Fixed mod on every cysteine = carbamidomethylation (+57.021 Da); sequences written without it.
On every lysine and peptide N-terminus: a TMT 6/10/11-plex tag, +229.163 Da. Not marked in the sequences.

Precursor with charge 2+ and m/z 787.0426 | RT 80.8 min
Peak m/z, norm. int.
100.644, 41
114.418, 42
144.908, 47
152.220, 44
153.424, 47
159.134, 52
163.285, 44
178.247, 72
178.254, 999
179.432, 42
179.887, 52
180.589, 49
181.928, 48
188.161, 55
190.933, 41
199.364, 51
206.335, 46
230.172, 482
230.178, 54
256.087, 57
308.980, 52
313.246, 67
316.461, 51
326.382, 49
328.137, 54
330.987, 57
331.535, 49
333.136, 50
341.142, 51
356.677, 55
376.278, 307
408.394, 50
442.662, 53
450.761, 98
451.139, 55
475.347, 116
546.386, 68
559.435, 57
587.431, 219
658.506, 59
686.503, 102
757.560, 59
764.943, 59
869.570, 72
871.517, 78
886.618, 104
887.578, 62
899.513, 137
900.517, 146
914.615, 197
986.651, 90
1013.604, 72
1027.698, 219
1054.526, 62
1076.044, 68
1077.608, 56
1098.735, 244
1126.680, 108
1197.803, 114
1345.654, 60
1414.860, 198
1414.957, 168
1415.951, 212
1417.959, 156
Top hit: KVVELAVK, near certain
Modifications: only the fixed ones
Precursor mass error: +7.8 ppm
Explained intensity: 37%
Bonds covered: 6 of 7
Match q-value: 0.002
Source protein: Aspartyl/glutamyl-tRNA(Asn/Gln) amidotransferase subunit B (gatB, B8FXM2)
Order not shown by the fragments: V3-E4
Annotation: whole tag = 230.172, y1 = 376.278, y2 = 475.347, y3 = 546.386, a1 = 559.435, b1 = 587.431, a2 = 658.506, b2 = 686.503, y6-H2O = 869.570, a4 = 886.618, y6 = 887.578, b4 = 914.615, y7 = 986.651, b5 = 1027.698, b6 = 1098.735, b7 = 1197.803

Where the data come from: Biological source: Desulfitobacterium hafniense DCB-2. Sample conditions: strain: DCB-2; material: cells; extract: OFF-Gel peptide fraction; fraction: 11. Digestion was done with trypsin. Acquired on Orbitrap Fusion Lumos with HCD.